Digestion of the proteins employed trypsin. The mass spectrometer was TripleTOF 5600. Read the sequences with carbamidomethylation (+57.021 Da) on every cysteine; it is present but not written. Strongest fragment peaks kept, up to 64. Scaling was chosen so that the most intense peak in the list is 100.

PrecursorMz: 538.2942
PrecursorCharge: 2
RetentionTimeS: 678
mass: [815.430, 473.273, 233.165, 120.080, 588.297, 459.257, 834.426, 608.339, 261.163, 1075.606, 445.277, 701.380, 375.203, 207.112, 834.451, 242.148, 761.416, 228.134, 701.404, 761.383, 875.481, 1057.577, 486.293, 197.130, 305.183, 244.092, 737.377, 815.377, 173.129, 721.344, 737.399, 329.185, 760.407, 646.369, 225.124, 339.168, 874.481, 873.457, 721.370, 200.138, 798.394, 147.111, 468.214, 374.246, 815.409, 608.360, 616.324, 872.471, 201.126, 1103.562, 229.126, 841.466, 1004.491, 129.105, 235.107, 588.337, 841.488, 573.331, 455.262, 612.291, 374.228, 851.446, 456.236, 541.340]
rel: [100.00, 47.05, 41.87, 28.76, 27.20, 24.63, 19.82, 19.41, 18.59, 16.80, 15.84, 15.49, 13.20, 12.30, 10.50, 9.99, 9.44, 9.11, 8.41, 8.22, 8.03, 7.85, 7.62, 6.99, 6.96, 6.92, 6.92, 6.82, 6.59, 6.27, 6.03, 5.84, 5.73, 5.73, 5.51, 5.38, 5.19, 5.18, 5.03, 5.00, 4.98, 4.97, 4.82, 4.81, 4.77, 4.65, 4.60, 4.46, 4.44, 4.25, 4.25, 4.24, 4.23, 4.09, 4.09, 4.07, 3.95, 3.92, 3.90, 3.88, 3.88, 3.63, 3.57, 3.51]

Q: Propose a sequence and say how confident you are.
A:
- FLNIDPATGK (0.99)

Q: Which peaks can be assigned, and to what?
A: y1 = 147.111, y3 = 305.183, y5 = 473.273, y6 = 588.297, y7 = 701.380, y8 = 815.430, b2 = 261.163, b3 = 375.203, y5-H2O = 455.262, y5-NH3 = 456.236, y5-H2O^2+ = 228.134, y8-NH3 = 798.394, a2 = 233.165, F immonium = 120.080

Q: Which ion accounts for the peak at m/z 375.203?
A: The peak at m/z 375.203 belongs to b3, i.e. the first 3 residues (FLN), charge 1+.

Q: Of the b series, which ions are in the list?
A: b2 and b3.

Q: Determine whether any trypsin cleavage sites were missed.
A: Missed cleavages: none.